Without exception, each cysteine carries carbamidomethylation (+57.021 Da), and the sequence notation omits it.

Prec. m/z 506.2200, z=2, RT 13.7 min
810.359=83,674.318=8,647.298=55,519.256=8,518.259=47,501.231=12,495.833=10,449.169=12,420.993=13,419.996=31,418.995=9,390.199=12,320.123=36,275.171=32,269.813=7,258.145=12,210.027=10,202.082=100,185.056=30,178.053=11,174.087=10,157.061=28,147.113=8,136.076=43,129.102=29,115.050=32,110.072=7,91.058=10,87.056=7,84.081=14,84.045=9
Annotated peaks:
147.113  y1+ +K
275.171  y2+ +Q
390.199  y3+ +D
518.259  y4+ +Q
647.298  y5+ +E
810.359  y6+ +Y
202.082  b2+ +SN
129.102  y1-H2O+
258.145  y2-NH3+
501.231  y4-NH3+
185.056  b2-NH3+
174.087  a2+
84.045  imm E-H2O
84.081  imm K-NH3
87.056  imm N
136.076  imm Y
Plausible peptides:
- SNYEQDQK: 99%
Mods: none
Formula: C41H62N12O18
Error: -5.0 ppm
Share of listed intensity explained: 68%
Measured neutral mass: 1010.425 Da
Residues the ladder does not order: S1-N2

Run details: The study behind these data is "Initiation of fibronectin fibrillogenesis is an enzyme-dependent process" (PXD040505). Sample species: Homo sapiens. The digestion used trypsin. Spectra were acquired by HCD fragmentation.